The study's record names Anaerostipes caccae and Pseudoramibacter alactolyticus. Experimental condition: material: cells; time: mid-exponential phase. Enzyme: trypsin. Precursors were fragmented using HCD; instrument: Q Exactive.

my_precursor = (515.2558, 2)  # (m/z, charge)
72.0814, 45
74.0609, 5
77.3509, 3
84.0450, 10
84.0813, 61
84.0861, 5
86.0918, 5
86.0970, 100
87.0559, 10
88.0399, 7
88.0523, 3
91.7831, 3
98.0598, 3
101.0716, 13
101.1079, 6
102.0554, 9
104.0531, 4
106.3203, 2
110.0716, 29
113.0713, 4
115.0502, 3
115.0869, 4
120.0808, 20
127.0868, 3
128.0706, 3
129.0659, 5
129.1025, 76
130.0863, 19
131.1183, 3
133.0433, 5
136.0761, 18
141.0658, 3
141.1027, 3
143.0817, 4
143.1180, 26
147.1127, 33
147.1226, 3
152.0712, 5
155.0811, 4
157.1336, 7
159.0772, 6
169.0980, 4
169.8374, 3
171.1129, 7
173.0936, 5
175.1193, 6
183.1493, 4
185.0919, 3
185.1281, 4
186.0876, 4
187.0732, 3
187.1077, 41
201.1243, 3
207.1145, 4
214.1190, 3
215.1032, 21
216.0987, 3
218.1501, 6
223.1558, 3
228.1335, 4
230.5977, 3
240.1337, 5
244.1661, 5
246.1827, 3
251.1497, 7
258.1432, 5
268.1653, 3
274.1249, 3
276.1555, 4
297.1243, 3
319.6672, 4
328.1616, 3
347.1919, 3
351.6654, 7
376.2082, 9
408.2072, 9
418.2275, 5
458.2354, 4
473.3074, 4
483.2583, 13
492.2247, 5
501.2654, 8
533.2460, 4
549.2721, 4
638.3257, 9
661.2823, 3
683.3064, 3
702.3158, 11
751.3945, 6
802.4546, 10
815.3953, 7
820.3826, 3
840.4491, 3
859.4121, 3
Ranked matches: {"DVLHM(ox)AAEK": 0.99}
Chemical formula: C43H72N12O15S
Calculated monoisotopic mass: 1028.4961 Da
Protein: Cytidylate kinase (ANACAC_00425, B0MA51)
Position in protein: 35-43
Measured neutral mass: 1028.497 Da
Assigned peaks:
86.0970	immonium L/I
129.1025	y1-H2O
84.0813	immonium K-NH3
72.0814	immonium V
187.1077	a2
147.1127	y1
110.0716	immonium H
215.1032	b2
130.0863	y1-NH3
483.2583	prec-CH4SO++
702.3158	y6
84.0450	immonium E-H2O
376.2082	y7-CH4SO++
102.0554	immonium E
638.3257	y6-CH4SO
408.2072	y7++
501.2654	y5-CH4SO
88.0399	a1
815.3953	y7
351.6654	y6++
101.1079	immonium K
258.1432	y2-H2O
418.2275	y4
276.1555	y2
319.6672	y6-CH4SO++
104.0531	immonium M
347.1919	y3
683.3064	b6